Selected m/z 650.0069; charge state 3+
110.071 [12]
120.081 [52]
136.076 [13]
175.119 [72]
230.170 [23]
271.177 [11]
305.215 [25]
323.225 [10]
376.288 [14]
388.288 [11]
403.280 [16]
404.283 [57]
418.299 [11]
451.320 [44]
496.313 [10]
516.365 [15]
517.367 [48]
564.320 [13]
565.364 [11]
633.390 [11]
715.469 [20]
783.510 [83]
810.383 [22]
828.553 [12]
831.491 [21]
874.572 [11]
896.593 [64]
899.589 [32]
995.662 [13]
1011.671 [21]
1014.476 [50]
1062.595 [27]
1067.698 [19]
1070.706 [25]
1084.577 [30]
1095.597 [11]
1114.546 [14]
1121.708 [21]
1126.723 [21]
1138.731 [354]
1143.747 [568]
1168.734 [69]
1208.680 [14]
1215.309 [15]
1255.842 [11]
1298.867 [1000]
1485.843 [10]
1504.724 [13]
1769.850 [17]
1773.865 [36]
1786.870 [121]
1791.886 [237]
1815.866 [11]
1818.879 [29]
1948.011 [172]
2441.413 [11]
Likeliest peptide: unknown
Observed mass: 1946.999 Da

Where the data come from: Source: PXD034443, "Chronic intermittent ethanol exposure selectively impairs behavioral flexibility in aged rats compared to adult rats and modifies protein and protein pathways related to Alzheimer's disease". Species of origin: Rattus norvegicus. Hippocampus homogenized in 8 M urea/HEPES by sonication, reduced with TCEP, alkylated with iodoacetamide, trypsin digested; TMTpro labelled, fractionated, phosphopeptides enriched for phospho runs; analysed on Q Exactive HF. The sample: material: hippocampus; time: young adult (8 weeks old at start); tmt mix: ethanol gavage and water gavage rats; fraction: 2. Peptides were produced with trypsin as the protease. Measurements were performed with Q Exactive HF as the instrument.